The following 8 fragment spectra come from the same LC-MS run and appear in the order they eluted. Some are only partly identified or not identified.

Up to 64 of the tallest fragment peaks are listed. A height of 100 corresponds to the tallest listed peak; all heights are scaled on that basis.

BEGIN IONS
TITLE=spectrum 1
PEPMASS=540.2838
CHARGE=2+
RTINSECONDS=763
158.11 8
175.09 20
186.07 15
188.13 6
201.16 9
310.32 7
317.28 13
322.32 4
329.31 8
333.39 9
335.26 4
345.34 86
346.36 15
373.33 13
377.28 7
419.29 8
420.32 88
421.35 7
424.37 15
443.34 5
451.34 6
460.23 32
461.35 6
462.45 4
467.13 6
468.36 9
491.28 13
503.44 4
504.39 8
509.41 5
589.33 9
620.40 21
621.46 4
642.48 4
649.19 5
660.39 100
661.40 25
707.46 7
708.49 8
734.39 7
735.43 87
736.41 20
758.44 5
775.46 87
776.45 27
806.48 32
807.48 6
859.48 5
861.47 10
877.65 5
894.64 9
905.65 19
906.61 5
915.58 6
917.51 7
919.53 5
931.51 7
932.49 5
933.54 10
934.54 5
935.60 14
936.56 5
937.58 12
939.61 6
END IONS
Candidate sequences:
- (+304.21)-DAEDAVR (prob. 90%)
Fragment assignments: 175.09 [y1 +R], 345.34 [y3 +AV], 460.23 [y4 +D], 589.33 [y5 +E], 660.39 [y6 +A], 420.32 [b1 +(+304.21)-D], 491.28 [b2 +A], 620.40 [b3 +E], 735.43 [b4 +D], 806.48 [b5 +A], 905.65 [b6 +V], 158.11 [y1-NH3], 443.34 [y4-NH3], 642.48 [y6-H2O], 707.46 [a4], 421.35 [b1+i], 461.35 [y4+i], 621.46 [b3+i], 661.40 [y6+i], 736.41 [b4+i], 807.48 [b5+i], 906.61 [b6+i]

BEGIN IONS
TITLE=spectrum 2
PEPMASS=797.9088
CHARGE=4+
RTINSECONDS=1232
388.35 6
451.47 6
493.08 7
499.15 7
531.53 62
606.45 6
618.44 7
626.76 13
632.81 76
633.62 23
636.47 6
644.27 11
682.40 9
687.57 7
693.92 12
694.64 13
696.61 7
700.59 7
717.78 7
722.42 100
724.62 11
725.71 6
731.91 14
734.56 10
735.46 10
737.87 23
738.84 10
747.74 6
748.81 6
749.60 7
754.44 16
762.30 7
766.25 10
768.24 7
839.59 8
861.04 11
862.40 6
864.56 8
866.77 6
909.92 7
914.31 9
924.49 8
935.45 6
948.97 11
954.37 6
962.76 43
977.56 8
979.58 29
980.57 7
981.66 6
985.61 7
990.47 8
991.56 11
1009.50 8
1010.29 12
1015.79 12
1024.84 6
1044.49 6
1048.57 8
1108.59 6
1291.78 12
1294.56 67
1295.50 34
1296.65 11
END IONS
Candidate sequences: no confident match

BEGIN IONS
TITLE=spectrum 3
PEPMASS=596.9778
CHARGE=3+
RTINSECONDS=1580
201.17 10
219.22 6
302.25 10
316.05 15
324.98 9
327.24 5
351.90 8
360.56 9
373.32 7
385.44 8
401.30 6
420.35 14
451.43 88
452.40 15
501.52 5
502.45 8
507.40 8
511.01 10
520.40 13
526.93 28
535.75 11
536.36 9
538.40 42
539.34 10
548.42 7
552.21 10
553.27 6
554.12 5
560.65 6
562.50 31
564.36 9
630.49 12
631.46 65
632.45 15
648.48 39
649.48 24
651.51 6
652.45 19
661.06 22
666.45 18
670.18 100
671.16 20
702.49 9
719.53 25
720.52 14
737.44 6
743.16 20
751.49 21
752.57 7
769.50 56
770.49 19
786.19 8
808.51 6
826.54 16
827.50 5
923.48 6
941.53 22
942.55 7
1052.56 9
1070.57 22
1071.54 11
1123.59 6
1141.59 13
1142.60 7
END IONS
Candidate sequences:
- (+304.21)-DDLM(+15.99)APC(+57.02)QSK(+304.21) (prob. 75%)
Fragment assignments: 451.43 [y1 +K(+304.21)], 538.40 [y2 +S], 666.45 [y3 +Q], 826.54 [y4 +C(+57.02)], 923.48 [y5 +P], 1141.59 [y7 +M(+15.99)A], 420.35 [b1 +(+304.21)-D], 648.48 [b3 +DL], 1123.59 [b7], 562.50 [b7²⁺], 670.18 [b9²⁺ +QS], 520.40 [y2-H2O], 808.51 [y4-H2O], 630.49 [b3-H2O], 661.06 [b9-H2O²⁺], 507.40 [a2], 452.40 [y1+i], 539.34 [y2+i], 827.50 [y4+i], 1142.60 [y7+i]

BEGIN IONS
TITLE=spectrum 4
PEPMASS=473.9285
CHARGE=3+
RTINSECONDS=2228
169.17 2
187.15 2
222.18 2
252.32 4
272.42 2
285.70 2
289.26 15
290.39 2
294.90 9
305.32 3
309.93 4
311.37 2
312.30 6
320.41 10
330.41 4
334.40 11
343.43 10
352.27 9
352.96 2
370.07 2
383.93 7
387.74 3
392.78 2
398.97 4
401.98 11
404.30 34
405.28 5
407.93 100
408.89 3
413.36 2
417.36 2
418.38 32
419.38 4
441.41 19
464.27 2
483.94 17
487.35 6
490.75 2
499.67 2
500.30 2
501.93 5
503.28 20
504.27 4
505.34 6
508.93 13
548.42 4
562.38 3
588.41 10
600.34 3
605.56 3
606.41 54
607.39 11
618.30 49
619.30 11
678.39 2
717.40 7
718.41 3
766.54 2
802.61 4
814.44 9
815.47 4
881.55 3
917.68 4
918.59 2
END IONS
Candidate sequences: no confident match

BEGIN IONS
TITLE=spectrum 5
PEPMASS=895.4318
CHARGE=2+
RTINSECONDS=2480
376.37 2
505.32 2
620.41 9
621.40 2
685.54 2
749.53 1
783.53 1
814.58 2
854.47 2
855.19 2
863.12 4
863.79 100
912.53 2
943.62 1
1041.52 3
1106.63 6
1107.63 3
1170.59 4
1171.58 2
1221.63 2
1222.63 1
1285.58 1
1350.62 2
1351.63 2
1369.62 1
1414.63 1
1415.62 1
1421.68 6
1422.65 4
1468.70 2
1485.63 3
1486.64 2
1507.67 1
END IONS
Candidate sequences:
- (+304.21)-AEDYEESLQVM(+15.99)R (prob. 90%)
Fragment assignments: 1170.59 [y9], 376.37 [b1 +(+304.21)-A], 505.32 [b2 +E], 620.41 [b3 +D], 783.53 [b4 +Y], 912.53 [b5 +E], 1041.52 [b6 +E], 1369.62 [b9 +SLQ], 1468.70 [b10 +V], 621.40 [b3+i], 1171.58 [y9+i]

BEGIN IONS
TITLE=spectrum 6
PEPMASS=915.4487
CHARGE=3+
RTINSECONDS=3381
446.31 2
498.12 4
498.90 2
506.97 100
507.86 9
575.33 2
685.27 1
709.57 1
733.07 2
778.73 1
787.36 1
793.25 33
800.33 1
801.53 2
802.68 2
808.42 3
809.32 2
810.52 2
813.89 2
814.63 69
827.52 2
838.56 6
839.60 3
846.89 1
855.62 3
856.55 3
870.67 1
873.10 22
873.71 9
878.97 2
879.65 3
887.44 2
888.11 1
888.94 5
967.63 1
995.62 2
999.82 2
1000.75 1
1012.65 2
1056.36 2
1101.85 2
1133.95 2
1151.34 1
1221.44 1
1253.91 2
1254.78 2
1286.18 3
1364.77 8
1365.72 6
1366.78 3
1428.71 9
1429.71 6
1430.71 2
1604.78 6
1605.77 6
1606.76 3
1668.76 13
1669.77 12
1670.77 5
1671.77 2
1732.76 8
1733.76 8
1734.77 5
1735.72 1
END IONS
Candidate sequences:
- (+42.01)-M(+15.99)DPNTIIEALRGTM(+15.99)DPALREAAER (prob. 75%)
Fragment assignments: 446.31 [y4], 506.97 [y9²⁺], 1732.76 [b15], 814.63 [b22³⁺], 498.12 [b4-H2O], 1733.76 [b15+i]

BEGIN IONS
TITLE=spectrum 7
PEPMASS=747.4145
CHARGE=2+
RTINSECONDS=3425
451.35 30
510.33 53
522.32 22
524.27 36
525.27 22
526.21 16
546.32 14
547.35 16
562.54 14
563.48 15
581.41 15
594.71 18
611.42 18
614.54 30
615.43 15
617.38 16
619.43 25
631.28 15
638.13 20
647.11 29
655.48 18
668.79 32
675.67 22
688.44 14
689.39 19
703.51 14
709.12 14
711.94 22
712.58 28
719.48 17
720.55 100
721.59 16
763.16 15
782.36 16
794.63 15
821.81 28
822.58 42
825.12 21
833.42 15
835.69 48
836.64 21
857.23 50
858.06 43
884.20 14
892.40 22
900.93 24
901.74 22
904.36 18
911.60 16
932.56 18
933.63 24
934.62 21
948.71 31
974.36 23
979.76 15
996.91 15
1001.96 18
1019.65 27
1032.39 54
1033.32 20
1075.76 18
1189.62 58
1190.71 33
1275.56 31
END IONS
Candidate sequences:
- (+304.21)-AVAAAGSTSAVER (prob. 35%)
Fragment assignments: 948.71 [y10], 1019.65 [y11 +A], 510.33 [y11²⁺], 546.32 [b3 +(+304.21)-AVA], 617.38 [b4 +A], 688.44 [b5 +A], 933.63 [b8 +GST]

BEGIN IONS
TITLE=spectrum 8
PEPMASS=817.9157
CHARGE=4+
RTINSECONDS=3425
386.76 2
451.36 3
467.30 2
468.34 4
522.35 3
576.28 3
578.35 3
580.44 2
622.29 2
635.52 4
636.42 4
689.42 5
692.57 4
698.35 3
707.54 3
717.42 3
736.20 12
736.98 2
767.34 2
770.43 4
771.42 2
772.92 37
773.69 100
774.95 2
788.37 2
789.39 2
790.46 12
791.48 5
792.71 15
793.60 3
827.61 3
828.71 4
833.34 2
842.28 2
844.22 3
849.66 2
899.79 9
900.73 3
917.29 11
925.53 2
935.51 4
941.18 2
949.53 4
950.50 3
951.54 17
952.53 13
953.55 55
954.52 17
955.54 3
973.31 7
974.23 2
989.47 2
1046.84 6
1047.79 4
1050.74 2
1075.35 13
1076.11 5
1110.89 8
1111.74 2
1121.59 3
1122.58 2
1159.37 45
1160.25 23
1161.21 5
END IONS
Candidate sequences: no reliable match

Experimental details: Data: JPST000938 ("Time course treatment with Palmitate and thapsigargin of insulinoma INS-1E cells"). Biological source: Rattus rattus. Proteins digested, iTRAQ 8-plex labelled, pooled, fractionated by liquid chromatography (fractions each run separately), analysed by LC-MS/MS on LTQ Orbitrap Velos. Experimental condition: material: INS-1E insulinoma cells; strain: INS-1E. Digest: trypsin. Data were collected with CID fragmentation on LTQ Orbitrap Velos. MS2 resolution: low (0.5 m/z tolerance).